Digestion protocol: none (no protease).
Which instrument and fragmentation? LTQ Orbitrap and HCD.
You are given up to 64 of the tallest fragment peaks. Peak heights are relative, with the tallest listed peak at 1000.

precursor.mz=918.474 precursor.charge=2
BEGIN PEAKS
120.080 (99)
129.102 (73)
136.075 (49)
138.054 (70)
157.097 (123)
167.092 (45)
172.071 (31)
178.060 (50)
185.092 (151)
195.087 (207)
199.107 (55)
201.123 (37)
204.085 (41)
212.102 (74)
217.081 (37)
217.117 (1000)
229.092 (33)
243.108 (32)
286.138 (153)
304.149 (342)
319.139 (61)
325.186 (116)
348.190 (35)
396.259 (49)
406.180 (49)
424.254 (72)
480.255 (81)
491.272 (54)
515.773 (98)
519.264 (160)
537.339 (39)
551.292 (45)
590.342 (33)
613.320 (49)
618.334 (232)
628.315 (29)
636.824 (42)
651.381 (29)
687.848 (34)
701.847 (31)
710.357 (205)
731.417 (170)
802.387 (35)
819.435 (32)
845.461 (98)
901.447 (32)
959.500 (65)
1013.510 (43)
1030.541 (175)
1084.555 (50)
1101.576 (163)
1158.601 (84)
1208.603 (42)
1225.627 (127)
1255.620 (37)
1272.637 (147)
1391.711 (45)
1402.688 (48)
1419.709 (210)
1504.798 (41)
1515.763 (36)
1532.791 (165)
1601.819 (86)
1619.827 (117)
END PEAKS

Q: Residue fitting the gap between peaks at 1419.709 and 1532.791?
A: Gap 113.082: leucine or isoleucine (L/I), residue mass 113.084.

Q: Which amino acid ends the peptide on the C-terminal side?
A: Threonine [T].

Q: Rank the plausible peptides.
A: GHPNIVINNAAGNFISPT
Certainty: firm, 99%

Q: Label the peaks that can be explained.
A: imm(F) = 120.08, int. SP-CO = 157.10, a2 = 167.09, int. GN = 172.07, int. SP = 185.09, b2 = 195.09, y2-H2O = 199.11, int. IS = 201.12, int. PN = 212.10, y2 = 217.12, int. NN = 229.09, int. AGN = 243.11, y3-H2O = 286.14, y3 = 304.15, int. GNF = 319.14, int. PNI = 325.19, int. FIS = 348.19, b4 = 406.18, int. PNIV = 424.25, b9^2 = 480.26, a5 = 491.27, b10^2 = 515.77, b5 = 519.26, int. PNIVI = 537.34, b11^2 = 551.29, a6 = 590.34, b6 = 618.33, b13-NH3^2 = 628.32, b13^2 = 636.82, int. PNIVIN = 651.38, b14-NH3^2 = 701.85, b14^2 = 710.36, b7 = 731.42, b8 = 845.46, b9 = 959.50, b10-NH3 = 1013.51, b10 = 1030.54, b11-NH3 = 1084.56, b11 = 1101.58, b12 = 1158.60, b13-NH3 = 1255.62, b13 = 1272.64, a14 = 1391.71, b14-NH3 = 1402.69, b14 = 1419.71, a15 = 1504.80, b15-NH3 = 1515.76, b15 = 1532.79, b16-H2O = 1601.82, b16 = 1619.83